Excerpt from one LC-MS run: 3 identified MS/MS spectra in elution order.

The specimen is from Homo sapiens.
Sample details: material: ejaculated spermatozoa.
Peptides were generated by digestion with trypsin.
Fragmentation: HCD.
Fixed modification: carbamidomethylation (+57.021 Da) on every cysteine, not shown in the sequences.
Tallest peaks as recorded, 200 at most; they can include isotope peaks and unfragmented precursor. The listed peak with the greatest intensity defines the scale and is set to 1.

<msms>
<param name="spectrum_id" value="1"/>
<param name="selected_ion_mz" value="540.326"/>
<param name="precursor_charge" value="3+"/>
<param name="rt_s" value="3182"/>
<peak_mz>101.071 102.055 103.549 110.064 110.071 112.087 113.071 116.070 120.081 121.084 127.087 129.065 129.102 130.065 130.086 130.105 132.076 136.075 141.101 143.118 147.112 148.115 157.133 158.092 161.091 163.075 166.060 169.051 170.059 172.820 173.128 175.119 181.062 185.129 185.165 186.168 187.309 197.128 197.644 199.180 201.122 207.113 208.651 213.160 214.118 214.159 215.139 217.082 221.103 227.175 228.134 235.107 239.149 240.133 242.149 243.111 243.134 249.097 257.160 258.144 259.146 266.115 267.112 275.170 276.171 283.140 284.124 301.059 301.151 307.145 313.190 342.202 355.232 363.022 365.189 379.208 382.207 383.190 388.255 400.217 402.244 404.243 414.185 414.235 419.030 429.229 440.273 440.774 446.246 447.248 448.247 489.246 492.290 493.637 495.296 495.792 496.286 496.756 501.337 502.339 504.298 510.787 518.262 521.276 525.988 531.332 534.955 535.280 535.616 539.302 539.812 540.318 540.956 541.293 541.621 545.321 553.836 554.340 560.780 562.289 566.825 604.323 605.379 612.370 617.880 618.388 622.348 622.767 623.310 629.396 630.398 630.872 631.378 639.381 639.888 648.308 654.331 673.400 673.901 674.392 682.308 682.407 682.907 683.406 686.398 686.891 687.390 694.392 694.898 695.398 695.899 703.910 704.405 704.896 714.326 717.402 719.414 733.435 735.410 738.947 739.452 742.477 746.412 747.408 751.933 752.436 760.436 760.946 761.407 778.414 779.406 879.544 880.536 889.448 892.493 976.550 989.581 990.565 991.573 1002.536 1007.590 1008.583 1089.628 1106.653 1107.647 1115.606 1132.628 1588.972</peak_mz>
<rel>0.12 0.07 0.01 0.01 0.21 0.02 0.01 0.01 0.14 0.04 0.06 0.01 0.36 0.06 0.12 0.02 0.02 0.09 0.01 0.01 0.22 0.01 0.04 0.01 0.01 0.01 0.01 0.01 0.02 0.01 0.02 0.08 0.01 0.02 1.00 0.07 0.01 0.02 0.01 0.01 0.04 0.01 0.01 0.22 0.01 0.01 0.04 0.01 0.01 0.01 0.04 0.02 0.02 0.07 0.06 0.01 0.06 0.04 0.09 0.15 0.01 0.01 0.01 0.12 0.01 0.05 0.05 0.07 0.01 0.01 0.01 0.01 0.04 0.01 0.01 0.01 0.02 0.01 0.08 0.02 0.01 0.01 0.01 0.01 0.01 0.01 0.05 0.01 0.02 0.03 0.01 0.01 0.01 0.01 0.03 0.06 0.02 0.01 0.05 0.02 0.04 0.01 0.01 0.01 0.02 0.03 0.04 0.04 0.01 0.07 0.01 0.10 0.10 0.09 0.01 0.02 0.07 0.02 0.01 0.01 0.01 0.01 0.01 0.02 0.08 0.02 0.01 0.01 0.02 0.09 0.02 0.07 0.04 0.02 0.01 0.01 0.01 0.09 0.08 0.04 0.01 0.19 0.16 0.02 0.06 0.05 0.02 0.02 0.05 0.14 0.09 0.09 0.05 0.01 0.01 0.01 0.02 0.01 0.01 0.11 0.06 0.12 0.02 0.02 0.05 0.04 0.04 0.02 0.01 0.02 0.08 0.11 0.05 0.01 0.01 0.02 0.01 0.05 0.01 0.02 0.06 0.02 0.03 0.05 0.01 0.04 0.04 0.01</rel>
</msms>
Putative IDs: {"(carb)-VIEKVQHIQLLQK": "99%"}
Mods: carbamylation on the N-terminus; Theoretical neutral mass: 1617.9566 Da; Backbone bonds with an ion: 12 of 12; Protein: Fibrinogen alpha chain (FGA, P02671); Precursor neutral mass: 1617.956 Da; Residues the ladder does not order: none
Peak annotations:
| m/z | ion |
|---|---|
| 101.071 | immonium Q |
| 102.055 | immonium E |
| 110.071 | immonium H |
| 129.102 | y1-18 |
| 130.086 | y1-17 |
| 130.105 | y1-18 isotope |
| 147.112 | y1 |
| 148.115 | y1 isotope |
| 257.160 | b4^2+ |
| 258.144 | y2-17 |
| 259.146 | y2-17 isotope |
| 275.170 | y2 |
| 276.171 | y2 isotope |
| 355.232 | int IQL |
| 365.189 | int VQH |
| 379.208 | int QHI |
| 388.255 | y3 |
| 440.273 | y7^2+ |
| 440.774 | y7^2+ isotope |
| 492.290 | int HIQL |
| 495.296 | b4-18 |
| 495.792 | b8^2+ |
| 496.286 | b4-17 |
| 501.337 | y4 |
| 502.339 | y4 isotope |
| 504.298 | y8^2+ |
| 545.321 | y9-17^2+ |
| 553.836 | y9^2+ |
| 554.340 | y9^2+ isotope |
| 612.370 | b5 |
| 617.880 | y10^2+ |
| 629.396 | y5 |
| 630.398 | y5 isotope |
| 673.400 | y11-18^2+ |
| 673.901 | y11-18^2+ isotope |
| 682.407 | y11^2+ |
| 682.907 | y11^2+ isotope |
| 683.406 | y11^2+ 2nd isotope |
| 738.947 | y12^2+ |
| 739.452 | y12^2+ isotope |
| 742.477 | y6 |
| 879.544 | y7 |
| 990.565 | b8 |
| 991.573 | b8 isotope |
| 1007.590 | y8 |
| 1089.628 | y9-17 |
| 1106.653 | y9 |
| 1107.647 | y9 isotope |

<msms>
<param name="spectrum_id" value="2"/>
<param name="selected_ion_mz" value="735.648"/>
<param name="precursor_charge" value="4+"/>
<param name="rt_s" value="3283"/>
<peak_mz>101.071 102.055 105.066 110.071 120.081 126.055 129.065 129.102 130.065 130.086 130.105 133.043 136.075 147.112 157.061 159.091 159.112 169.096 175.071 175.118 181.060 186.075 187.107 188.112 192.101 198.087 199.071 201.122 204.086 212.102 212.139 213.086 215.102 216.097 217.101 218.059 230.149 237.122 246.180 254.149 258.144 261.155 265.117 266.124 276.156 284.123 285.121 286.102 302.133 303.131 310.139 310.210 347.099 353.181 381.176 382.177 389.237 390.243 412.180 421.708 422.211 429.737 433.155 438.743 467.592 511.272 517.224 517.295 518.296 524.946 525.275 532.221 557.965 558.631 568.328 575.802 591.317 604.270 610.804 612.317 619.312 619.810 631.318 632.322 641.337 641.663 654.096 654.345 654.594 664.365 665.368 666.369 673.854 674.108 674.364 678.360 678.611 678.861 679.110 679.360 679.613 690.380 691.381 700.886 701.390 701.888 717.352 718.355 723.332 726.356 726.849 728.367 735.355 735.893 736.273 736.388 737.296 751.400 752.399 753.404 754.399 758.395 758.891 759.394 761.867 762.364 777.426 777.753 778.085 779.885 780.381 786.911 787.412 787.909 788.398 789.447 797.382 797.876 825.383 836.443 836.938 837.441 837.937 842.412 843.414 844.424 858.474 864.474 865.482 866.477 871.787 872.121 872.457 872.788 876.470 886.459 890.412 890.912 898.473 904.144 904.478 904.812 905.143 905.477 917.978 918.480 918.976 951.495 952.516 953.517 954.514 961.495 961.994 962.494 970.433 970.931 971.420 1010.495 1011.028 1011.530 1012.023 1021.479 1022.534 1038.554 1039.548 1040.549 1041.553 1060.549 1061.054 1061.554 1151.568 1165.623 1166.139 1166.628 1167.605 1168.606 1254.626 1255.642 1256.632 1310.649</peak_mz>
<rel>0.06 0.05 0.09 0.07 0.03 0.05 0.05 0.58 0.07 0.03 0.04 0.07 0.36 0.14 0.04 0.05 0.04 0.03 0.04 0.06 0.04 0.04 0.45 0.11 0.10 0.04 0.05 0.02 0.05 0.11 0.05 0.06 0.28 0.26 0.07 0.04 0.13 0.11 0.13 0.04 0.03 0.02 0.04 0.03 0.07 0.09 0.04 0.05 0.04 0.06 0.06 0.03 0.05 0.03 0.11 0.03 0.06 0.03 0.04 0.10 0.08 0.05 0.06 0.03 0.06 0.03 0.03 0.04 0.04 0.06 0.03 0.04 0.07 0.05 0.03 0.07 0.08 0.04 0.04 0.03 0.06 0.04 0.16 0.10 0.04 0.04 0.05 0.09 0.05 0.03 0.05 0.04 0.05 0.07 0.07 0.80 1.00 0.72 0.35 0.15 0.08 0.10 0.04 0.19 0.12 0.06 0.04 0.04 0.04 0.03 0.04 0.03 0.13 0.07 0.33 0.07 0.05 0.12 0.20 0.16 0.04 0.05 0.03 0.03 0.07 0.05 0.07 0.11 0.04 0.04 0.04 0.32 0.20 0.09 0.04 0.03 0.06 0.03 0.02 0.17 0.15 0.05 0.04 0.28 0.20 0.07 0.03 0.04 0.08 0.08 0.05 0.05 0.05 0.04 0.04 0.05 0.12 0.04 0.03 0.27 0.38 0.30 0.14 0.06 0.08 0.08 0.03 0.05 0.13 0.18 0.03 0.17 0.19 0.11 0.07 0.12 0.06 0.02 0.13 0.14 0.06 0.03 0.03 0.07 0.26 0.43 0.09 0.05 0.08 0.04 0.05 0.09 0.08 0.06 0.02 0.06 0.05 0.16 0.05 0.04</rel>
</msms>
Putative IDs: {"TKPPDAPIVVSYVGDHQALVHRPGMVR": "90%"}
Mods: none; Theoretical neutral mass: 2938.5600 Da; Backbone bonds with an ion: 13 of 26; Protein: A-kinase anchor protein 14 (AKAP14, Q86UN6); Precursor neutral mass: 2938.563 Da; Residues the ladder does not order: T1-K2, P4-A6, P7-I8, H16-Q17, A18-V26
Peak annotations:
| m/z | ion |
|---|---|
| 101.071 | immonium Q |
| 110.071 | immonium H |
| 136.075 | immonium Y |
| 175.118 | y1 |
| 212.139 | b2-18 |
| 230.149 | b2 |
| 284.123 | int PDA |
| 310.139 | int PPD |
| 310.210 | int PIV |
| 381.176 | int PPDA |
| 382.177 | int PPDA isotope |
| 467.592 | y12^3+ |
| 524.946 | y14^3+ |
| 557.965 | y15^3+ |
| 568.328 | y10^2+ |
| 612.317 | y16^3+ |
| 641.337 | y17^3+ |
| 654.096 | y24^4+ |
| 654.345 | y24^4+ isotope |
| 654.594 | y24^4+ 2nd isotope |
| 674.364 | y18^3+ |
| 678.360 | y25^4+ |
| 678.611 | y25^4+ isotope |
| 678.861 | y25^4+ 2nd isotope |
| 679.110 | y25^4+ 3rd isotope |
| 700.886 | y12^2+ |
| 701.390 | y12^2+ isotope |
| 701.888 | y12^2+ 2nd isotope |
| 758.395 | y13^2+ |
| 758.891 | y13^2+ isotope |
| 759.394 | y13^2+ 2nd isotope |
| 777.426 | y21^3+ |
| 786.911 | y14^2+ |
| 787.412 | y14^2+ isotope |
| 787.909 | y14^2+ 2nd isotope |
| 836.443 | y15^2+ |
| 836.938 | y15^2+ isotope |
| 837.441 | y15^2+ 2nd isotope |
| 837.937 | y15^2+ 3rd isotope |
| 871.787 | y24^3+ |
| 872.121 | y24^3+ isotope |
| 872.457 | y24^3+ 2nd isotope |
| 872.788 | y24^3+ 3rd isotope |
| 904.144 | y25^3+ |
| 904.478 | y25^3+ isotope |
| 904.812 | y25^3+ 2nd isotope |
| 905.143 | y25^3+ 3rd isotope |
| 917.978 | y16^2+ |
| 918.480 | y16^2+ isotope |
| 918.976 | y16^2+ 2nd isotope |
| 961.495 | y17^2+ |
| 961.994 | y17^2+ isotope |
| 962.494 | y17^2+ 2nd isotope |
| 1011.028 | y18^2+ |
| 1011.530 | y18^2+ isotope |
| 1012.023 | y18^2+ 2nd isotope |
| 1060.549 | y19^2+ |
| 1061.054 | y19^2+ isotope |
| 1061.554 | y19^2+ 2nd isotope |
| 1165.623 | y21^2+ |
Probably mixed in: DVSQSSISFQIEK [z=2] - y1 147.112, b2 215.102, y2 276.156, b3 302.133, y3 389.237, b5 517.224, y4 517.295, y5 664.365, y6 751.400, y7 864.474

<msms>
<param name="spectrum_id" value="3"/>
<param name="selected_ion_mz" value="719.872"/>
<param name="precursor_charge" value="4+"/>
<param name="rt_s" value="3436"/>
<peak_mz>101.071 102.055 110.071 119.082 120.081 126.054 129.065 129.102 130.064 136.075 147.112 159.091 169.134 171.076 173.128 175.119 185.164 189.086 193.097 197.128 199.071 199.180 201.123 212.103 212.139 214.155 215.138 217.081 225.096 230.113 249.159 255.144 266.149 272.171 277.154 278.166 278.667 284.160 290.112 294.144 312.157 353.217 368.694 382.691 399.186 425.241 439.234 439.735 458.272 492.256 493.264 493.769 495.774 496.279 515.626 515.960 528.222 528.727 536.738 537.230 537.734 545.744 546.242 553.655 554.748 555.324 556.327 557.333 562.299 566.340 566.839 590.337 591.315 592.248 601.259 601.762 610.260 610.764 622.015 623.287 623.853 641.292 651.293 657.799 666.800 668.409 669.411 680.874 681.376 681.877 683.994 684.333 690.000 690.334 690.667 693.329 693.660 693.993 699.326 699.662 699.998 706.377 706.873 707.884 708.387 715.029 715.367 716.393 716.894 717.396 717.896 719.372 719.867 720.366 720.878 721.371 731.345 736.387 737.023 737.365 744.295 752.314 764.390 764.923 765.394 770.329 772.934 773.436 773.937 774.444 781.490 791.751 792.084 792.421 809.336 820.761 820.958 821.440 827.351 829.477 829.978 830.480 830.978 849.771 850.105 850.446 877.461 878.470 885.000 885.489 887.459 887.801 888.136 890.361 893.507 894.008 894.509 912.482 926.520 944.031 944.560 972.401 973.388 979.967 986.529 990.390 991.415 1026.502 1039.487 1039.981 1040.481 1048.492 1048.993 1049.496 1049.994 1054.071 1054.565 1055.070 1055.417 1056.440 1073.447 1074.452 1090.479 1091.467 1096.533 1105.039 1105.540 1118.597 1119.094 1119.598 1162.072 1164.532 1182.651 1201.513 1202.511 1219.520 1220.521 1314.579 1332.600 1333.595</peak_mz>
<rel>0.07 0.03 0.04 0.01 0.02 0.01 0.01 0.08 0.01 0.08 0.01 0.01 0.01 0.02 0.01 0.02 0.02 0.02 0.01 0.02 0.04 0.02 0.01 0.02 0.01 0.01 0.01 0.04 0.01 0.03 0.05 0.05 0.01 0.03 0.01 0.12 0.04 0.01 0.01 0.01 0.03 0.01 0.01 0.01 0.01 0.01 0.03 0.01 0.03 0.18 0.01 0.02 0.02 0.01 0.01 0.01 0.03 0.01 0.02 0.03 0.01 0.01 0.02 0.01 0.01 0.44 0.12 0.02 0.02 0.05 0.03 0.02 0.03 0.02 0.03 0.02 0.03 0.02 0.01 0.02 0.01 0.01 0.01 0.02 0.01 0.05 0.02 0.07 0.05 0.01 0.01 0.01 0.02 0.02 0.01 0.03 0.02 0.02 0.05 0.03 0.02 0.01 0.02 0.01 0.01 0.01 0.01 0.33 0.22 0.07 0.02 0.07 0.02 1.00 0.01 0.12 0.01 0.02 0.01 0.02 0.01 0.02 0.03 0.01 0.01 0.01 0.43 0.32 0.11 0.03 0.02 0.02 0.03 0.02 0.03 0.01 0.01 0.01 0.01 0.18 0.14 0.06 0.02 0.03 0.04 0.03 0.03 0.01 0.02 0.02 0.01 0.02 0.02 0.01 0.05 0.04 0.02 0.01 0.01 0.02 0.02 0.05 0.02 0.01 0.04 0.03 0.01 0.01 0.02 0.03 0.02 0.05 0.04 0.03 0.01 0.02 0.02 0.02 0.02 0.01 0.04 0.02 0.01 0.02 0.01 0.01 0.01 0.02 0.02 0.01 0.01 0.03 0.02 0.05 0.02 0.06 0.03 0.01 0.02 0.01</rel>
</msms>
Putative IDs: {"ESISSHEGYTQIIANDRGHLLPSVPR": "99%"}
Mods: none; Theoretical neutral mass: 2875.4577 Da; Backbone bonds with an ion: 22 of 25; Protein: Protein Flattop (CFAP126, Q5VTH2); Precursor neutral mass: 2875.459 Da; Residues the ladder does not order: E1-S2, R17-G18, S23-V24
Peak annotations:
| m/z | ion |
|---|---|
| 101.071 | immonium Q |
| 102.055 | a1 |
| 110.071 | immonium H |
| 136.075 | immonium Y |
| 169.134 | int VP-28 |
| 173.128 | int SI-28 |
| 175.119 | y1 |
| 189.086 | a2 |
| 197.128 | int VP |
| 199.071 | b2-18 |
| 201.123 | int SI |
| 212.103 | int TQ-18 |
| 217.081 | b2 |
| 225.096 | int SH |
| 230.113 | int TQ |
| 255.144 | y2-17 |
| 266.149 | int PSV-18 |
| 272.171 | y2 |
| 278.166 | y5^2+ |
| 278.667 | y5^2+ isotope |
| 284.160 | int PSV |
| 312.157 | b3-18 |
| 399.186 | b4-18 |
| 458.272 | y4 |
| 515.626 | y14^3+ |
| 515.960 | y14^3+ isotope |
| 537.230 | b10-18^2+ |
| 537.734 | b10-18^2+ isotope |
| 555.324 | y5 |
| 556.327 | y5 isotope |
| 557.333 | y5 2nd isotope |
| 566.340 | y10^2+ |
| 566.839 | y10^2+ isotope |
| 601.259 | b11-18^2+ |
| 601.762 | b11-18^2+ isotope |
| 610.260 | b11^2+ |
| 610.764 | b11^2+ isotope |
| 623.853 | y11^2+ |
| 641.292 | b6 |
| 657.799 | b12-18^2+ |
| 666.800 | b12^2+ |
| 668.409 | y6 |
| 669.411 | y6 isotope |
| 680.874 | y12^2+ |
| 681.376 | y12^2+ isotope |
| 681.877 | y12^2+ 2nd isotope |
| 699.326 | b19^3+ |
| 699.662 | b19^3+ isotope |
| 699.998 | b19^3+ 2nd isotope |
| 716.393 | y13^2+ |
| 716.894 | y13^2+ isotope |
| 717.396 | y13^2+ 2nd isotope |
| 717.896 | y13^2+ 3rd isotope |
| 719.867 | prec^4+ |
| 737.023 | b20^3+ |
| 752.314 | b7-18 |
| 770.329 | b7 |
| 772.934 | y14^2+ |
| 773.436 | y14^2+ isotope |
| 773.937 | y14^2+ 2nd isotope |
| 774.444 | y14^2+ 3rd isotope |
| 781.490 | y7 |
| 791.751 | y21^3+ |
| 792.084 | y21^3+ isotope |
| 792.421 | y21^3+ 2nd isotope |
| 809.336 | b8-18 |
| 820.761 | y22^3+ |
| 820.958 | y15-17^2+ |
| 827.351 | b8 |
| 829.477 | y15^2+ |
| 829.978 | y15^2+ isotope |
| 830.480 | y15^2+ 2nd isotope |
| 830.978 | y15^2+ 3rd isotope |
| 849.771 | y23^3+ |
| 850.105 | y23^3+ isotope |
| 850.446 | y23^3+ 2nd isotope |
| 885.000 | y16-17^2+ |
| 887.459 | y24^3+ |
| 887.801 | y24^3+ isotope |
| 888.136 | y24^3+ 2nd isotope |
| 893.507 | y16^2+ |
| 894.008 | y16^2+ isotope |
| 894.509 | y16^2+ 2nd isotope |
| 944.031 | y17^2+ |
| 972.401 | b9-18 |
| 979.967 | b18^2+ |
| 1039.487 | b19-18^2+ |
| 1039.981 | b19-18^2+ isotope |
| 1040.481 | b19-18^2+ 2nd isotope |
| 1048.492 | b19^2+ |
| 1048.993 | b19^2+ isotope |
| 1049.496 | b19^2+ 2nd isotope |
| 1049.994 | b19^2+ 3rd isotope |
| 1054.071 | y19^2+ |
| 1054.565 | y19^2+ isotope |
| 1055.070 | y19^2+ 2nd isotope |
| 1073.447 | b10-18 |
| 1074.452 | b10-18 isotope |
| 1091.467 | b10 |
| 1105.039 | b20^2+ |
| 1105.540 | b20^2+ isotope |
| 1118.597 | y20^2+ |
| 1119.094 | y20^2+ isotope |
| 1119.598 | y20^2+ 2nd isotope |
| 1201.513 | b11-18 |
| 1202.511 | b11-18 isotope |
| 1219.520 | b11 |
| 1220.521 | b11 isotope |
| 1332.600 | b12 |
| 1333.595 | b12 isotope |